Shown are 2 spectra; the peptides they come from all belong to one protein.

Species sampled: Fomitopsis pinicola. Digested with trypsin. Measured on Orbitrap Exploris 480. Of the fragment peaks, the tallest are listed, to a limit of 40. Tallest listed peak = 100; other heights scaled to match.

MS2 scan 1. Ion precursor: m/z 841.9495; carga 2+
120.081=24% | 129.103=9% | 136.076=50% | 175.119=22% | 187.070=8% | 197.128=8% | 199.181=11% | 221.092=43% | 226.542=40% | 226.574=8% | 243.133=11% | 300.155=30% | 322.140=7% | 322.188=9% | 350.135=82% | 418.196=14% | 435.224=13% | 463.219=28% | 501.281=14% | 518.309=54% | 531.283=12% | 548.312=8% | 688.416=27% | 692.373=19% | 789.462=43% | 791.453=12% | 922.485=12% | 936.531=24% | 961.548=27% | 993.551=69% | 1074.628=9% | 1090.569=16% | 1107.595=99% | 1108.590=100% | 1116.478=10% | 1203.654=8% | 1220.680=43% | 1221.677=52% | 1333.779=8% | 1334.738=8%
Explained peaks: immonium F at 120.081; immonium Y at 136.076; y1 at 175.119; int(GE) at 187.070; int(PV) at 197.128; b2 at 221.092; int(EL) at 243.133; int(GEL) at 300.155; a3 at 322.140; y2 at 322.188; b3 at 350.135; a4 at 435.224; b4 at 463.219; y4-NH3 at 501.281; y4 at 518.309; y6 at 688.416; y7 at 789.462; y8 at 936.531; y9 at 993.551; y10-NH3 at 1090.569; y10 at 1107.595; y10 iso1 at 1108.590; y11-NH3 at 1203.654; y11 at 1220.680; y11 iso1 at 1221.677
Assignment: YGELLNGFTGLPVFR, probability 99%

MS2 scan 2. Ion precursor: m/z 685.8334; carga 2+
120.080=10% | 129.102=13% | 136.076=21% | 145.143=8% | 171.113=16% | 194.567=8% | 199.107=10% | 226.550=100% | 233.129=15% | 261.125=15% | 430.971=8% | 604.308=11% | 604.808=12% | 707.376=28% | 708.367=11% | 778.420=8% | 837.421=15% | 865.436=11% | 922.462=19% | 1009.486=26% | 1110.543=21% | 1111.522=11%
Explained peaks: immonium F at 120.080; y1-H2O at 129.102; immonium Y at 136.076; int(PT-CO) at 171.113; int(PT) at 199.107; a2 at 233.129; b2 at 261.125; y13++ at 604.308; y13++ iso1 at 604.808; y7 at 707.376; y8 at 778.420; y9 at 865.436; y10 at 922.462; y11 at 1009.486; y12 at 1110.543
Assignment: YPTSGSAPSSFAAK, probability 99%

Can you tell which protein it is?
Phosphoglycerate mutase-like protein (FOMPIDRAFT_1046469, S8G0X2, Fomitopsis schrenkii).

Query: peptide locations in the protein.
YPTSGSAPSSFAAK (143-156), YGELLNGFTGLPVFR (206-220).

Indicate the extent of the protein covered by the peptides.
Out of 550 residues, 29; that is 5%.